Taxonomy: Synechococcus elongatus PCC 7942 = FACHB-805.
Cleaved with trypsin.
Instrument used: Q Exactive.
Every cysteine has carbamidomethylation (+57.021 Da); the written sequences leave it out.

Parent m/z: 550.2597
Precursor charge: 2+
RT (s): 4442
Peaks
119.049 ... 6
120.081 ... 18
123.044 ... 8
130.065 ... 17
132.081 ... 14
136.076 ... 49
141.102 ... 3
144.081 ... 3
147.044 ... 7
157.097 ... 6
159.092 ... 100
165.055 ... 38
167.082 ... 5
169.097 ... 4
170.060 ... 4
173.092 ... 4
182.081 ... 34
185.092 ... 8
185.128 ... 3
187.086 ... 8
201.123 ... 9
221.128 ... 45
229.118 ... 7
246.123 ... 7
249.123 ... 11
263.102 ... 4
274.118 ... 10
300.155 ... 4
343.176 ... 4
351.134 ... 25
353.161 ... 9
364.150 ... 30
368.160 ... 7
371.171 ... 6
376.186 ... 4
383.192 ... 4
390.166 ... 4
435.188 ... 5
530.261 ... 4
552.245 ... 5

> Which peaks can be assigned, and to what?
| m/z | ion |
|---|---|
| 182.08 | y1 +Y |
| 368.16 | y2 +W |
| 552.25 | y4 +PS |
| 249.12 | b2 +TF |
| 364.15 | b3 +D |
| 530.26 | b5-H2O |
| 221.13 | a2 |
| 141.10 | int(AP-CO) |
| 157.10 | int(PS-CO) |
| 167.08 | int(PS-H2O) |
| 169.10 | int(AP) |
| 185.09 | int(PS) |
| 185.13 | int(LA) |
| 201.12 | int(DL-CO) |
| 229.12 | int(DL) |
| 246.12 | int(SW-CO) |
| 263.10 | int(FD) |
| 274.12 | int(SW) |
| 300.16 | int(DLA) |
| 353.16 | int(PSW-H2O) |
| 371.17 | int(PSW) |
| 376.19 | int(FDL) |
| 120.08 | immonium F |
| 136.08 | immonium Y |
| 159.09 | immonium W |

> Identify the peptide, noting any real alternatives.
{"TFDLAPSWY": "98%"}